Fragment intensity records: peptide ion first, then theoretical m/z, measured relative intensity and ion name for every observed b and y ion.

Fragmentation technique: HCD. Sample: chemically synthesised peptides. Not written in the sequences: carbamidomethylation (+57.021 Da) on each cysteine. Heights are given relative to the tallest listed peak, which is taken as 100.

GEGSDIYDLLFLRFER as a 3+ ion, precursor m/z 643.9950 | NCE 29
175.119,3.7 "y1"
187.071,21.0 "b2"
244.093,4.0 "b3"
304.162,0.3 "y2"
304.169,0.3 "y4++"
331.125,1.7 "b4"
434.245,1.6 "y6++"
446.152,1.6 "b5"
451.230,0.5 "y3"
490.787,1.8 "y7++"
547.329,16.5 "y8++"
559.236,1.0 "b6"
604.843,12.5 "y9++"
607.331,0.4 "y4"
686.375,50.7 "y10++"
742.917,24.0 "y11++"
800.430,29.4 "y12++"
843.946,15.2 "y13++"
872.457,100.0 "y14++"

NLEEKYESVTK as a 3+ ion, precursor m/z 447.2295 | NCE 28
147.113,44.6 "y1"
174.118,1.6 "y3++"
217.634,5.4 "y4++"
228.134,38.1 "b2"
248.160,60.7 "y2"
347.229,15.5 "y3"
357.177,7.4 "b3"
363.687,5.4 "y6++"
427.735,41.4 "y7++"
434.261,67.3 "y4"
486.219,2.3 "b4"
492.256,60.4 "y8++"
556.777,100.0 "y9++"
563.304,39.4 "y5"
597.288,1.9 "b10++"
726.367,47.8 "y6"
854.462,11.4 "y7"
983.504,4.2 "y8"
993.452,0.7 "b8"

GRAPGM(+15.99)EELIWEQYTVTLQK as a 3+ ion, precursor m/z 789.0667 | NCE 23
147.113,40.6 "y1"
479.227,56.3 "b9++"
489.303,70.1 "y4"
535.769,62.7 "b10++"
588.372,13.9 "y5"
628.808,62.1 "b11++"
648.335,40.5 "y10++"
693.330,47.5 "b12++"
757.359,56.1 "b13++"
844.362,16.9 "b8"
852.483,67.1 "y7"
957.446,58.9 "b9"
980.541,60.7 "y8"
1070.530,100.0 "b10"
1109.584,56.1 "y9"
1295.663,59.9 "y10"

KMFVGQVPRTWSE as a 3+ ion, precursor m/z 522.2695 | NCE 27
148.060,39.2 "y1"
235.092,20.6 "y2"
260.143,2.4 "b2"
282.154,1.6 "b5++"
346.183,9.3 "b6++"
388.190,22.4 "y6++"
395.718,2.3 "b7++"
407.211,3.0 "b3"
421.172,0.6 "y3"
437.725,1.4 "y7++"
506.280,10.3 "b4"
522.295,6.3 "b9++"
563.301,9.2 "b5"
572.818,4.2 "b10++"
653.333,0.7 "y11++"
665.858,23.6 "b11++"
678.321,1.6 "y5"
691.360,67.5 "b6"
709.374,51.0 "b12++"
775.373,100.0 "y6"
790.428,10.0 "b7"
874.442,5.1 "y7"
1158.590,1.6 "y10"

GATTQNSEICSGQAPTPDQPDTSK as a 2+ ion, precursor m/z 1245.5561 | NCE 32
230.114,14.6 "b3"
234.145,6.3 "y2"
331.161,4.9 "b4"
335.193,16.2 "y3"
450.219,5.2 "y4"
547.272,83.0 "y5"
675.331,16.0 "y6"
789.337,6.8 "b8"
790.358,6.1 "y7"
887.411,100.0 "y8"
988.458,9.7 "y9"
1085.511,88.7 "y10"
1156.548,43.6 "y11"
1341.628,11.7 "y13"
1405.601,5.6 "b14"
1428.660,13.5 "y14"
1588.691,28.5 "y15"

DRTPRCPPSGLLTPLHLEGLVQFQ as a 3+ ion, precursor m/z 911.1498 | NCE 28
147.076,98.0 "y1"
294.145,100.0 "y2"
313.672,6.0 "b5++"
373.183,4.9 "b3"
393.687,9.1 "b6++"
422.203,36.7 "y3"
521.272,8.2 "y4"
619.309,6.4 "b11++"
675.851,23.4 "b12++"
691.377,11.1 "y6"
726.375,53.9 "b13++"
820.420,8.1 "y7"
831.443,36.1 "b15++"
899.973,43.4 "b16++"
956.515,16.5 "b17++"
1021.036,27.5 "b18++"
1049.547,7.6 "b19++"
1070.563,6.8 "y9"
1106.089,25.9 "b20++"
1155.623,50.4 "b21++"
1219.652,37.5 "b22++"
1280.700,7.2 "y11"
1293.187,10.7 "b23++"

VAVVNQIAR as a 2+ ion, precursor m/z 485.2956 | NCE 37
171.113,85.6 "b2"
175.119,24.0 "y1"
246.156,12.8 "y2"
270.181,20.2 "b3"
301.174,0.8 "y5++"
350.709,0.9 "y6++"
359.240,10.1 "y3"
487.299,15.6 "y4"
601.342,92.5 "y5"
700.410,100.0 "y6"
799.478,64.4 "y7"
870.516,39.1 "y8"

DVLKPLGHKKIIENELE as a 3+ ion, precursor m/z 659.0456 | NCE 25
148.060,56.8 "y1"
215.103,17.9 "b2"
261.145,53.9 "y2"
328.187,7.8 "b3"
390.187,2.1 "y3"
430.753,3.6 "b8++"
456.282,1.5 "b4"
494.801,5.8 "b9++"
504.230,1.5 "y4"
553.334,1.5 "b5"
558.319,1.5 "y9++"
558.848,4.3 "b10++"
615.390,7.0 "b11++"
626.848,0.8 "y10++"
633.273,1.6 "y5"
655.359,0.5 "y11++"
666.419,1.4 "b6"
671.932,14.2 "b12++"
723.440,1.7 "b7"
736.453,11.4 "b13++"
746.357,0.8 "y6"
760.428,8.7 "y13++"
793.475,11.7 "b14++"
824.475,4.7 "y14++"
857.996,100.0 "b15++"
860.499,1.4 "b8"
881.017,8.8 "y15++"
914.538,34.2 "b16++"
987.536,1.2 "y8"
988.594,1.0 "b9"
1115.631,0.7 "y9"

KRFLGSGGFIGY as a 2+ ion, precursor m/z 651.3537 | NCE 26
182.081,16.3 "y1"
239.103,24.7 "y2"
285.203,1.6 "b2"
352.187,13.2 "y3"
402.230,2.4 "b8++"
432.272,0.7 "b3"
475.764,55.8 "b9++"
499.255,1.0 "y4"
532.306,100.0 "b10++"
545.356,7.2 "b4"
560.817,36.1 "b11++"
602.377,4.6 "b5"
613.298,0.5 "y6"
689.409,3.8 "b6"
700.330,0.6 "y7"
746.431,4.1 "b7"
757.352,2.2 "y8"
803.452,9.1 "b8"
870.436,0.6 "y9"
950.521,50.1 "b9"
1017.504,1.4 "y10"
1063.605,21.2 "b10"
1120.626,7.6 "b11"
1173.605,2.5 "y11"

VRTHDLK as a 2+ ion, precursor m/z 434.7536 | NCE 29
147.113,28.7 "y1"
247.645,2.5 "b4++"
256.177,2.2 "b2"
260.197,45.8 "y2"
305.159,36.0 "b5++"
357.224,0.7 "b3"
361.701,5.1 "b6++"
375.224,3.0 "y3"
494.283,5.7 "b4"
609.310,100.0 "b5"
613.330,2.5 "y5"
722.394,15.3 "b6"

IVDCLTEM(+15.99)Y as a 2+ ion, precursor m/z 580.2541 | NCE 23
182.081,100.0 "y1"
213.160,20.4 "b2"
328.187,5.4 "b3"
329.117,26.7 "y2"
458.159,9.7 "y3"
488.217,10.2 "b4"
559.207,19.0 "y4"
601.301,11.3 "b5"
831.392,28.3 "b7"
947.349,6.7 "y7"
978.427,35.4 "b8"

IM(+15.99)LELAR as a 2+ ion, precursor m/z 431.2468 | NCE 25
175.119,2.6 "y1"
246.156,2.9 "y2"
261.127,24.3 "b2"
359.240,8.7 "y3"
374.211,3.8 "b3"
374.705,12.6 "y6++"
488.283,20.6 "y4"
503.253,1.6 "b4"
601.367,100.0 "y5"
748.402,32.1 "y6"

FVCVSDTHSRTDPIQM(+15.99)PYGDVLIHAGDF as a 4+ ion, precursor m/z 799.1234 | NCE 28
166.086,12.5 "y1"
247.144,60.4 "b2"
281.113,4.6 "y2"
407.175,40.0 "b3"
409.172,6.9 "y4"
469.210,5.9 "b12+++"
501.561,5.9 "b13+++"
506.243,6.3 "b4"
539.256,6.5 "b14+++"
546.231,89.1 "y5"
581.942,22.4 "b15+++"
630.954,20.0 "b16+++"
652.320,54.1 "y12++"
659.315,33.3 "y6"
703.312,38.9 "b12++"
725.837,11.1 "y13++"
751.838,29.4 "b13++"
772.399,36.7 "y7"
808.380,64.7 "b14++"
846.409,6.3 "y15++"
871.467,26.2 "y8"
872.410,100.0 "b15++"
894.935,4.4 "y16++"
945.927,69.9 "b16++"
983.117,7.0 "y26+++"
986.494,17.2 "y9"
1043.516,87.4 "y10"
1162.010,9.7 "b20++"
1206.579,21.4 "y11"
1303.632,66.6 "y12"
1405.616,15.0 "b12"

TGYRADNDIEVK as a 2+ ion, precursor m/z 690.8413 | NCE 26
147.113,45.9 "y1"
159.076,1.0 "b2"
246.181,98.3 "y2"
375.224,17.3 "y3"
447.191,16.5 "b8++"
478.241,4.4 "b4"
488.308,45.5 "y4"
503.733,12.6 "b9++"
568.254,43.5 "b10++"
611.807,1.9 "y10++"
617.789,5.7 "b11++"
664.305,21.7 "b6"
717.378,15.5 "y6"
778.348,3.0 "b7"
832.405,1.2 "y7"
893.375,67.7 "b8"
903.442,4.1 "y8"
1006.459,23.7 "b9"
1135.501,100.0 "b10"
1234.570,38.7 "b11"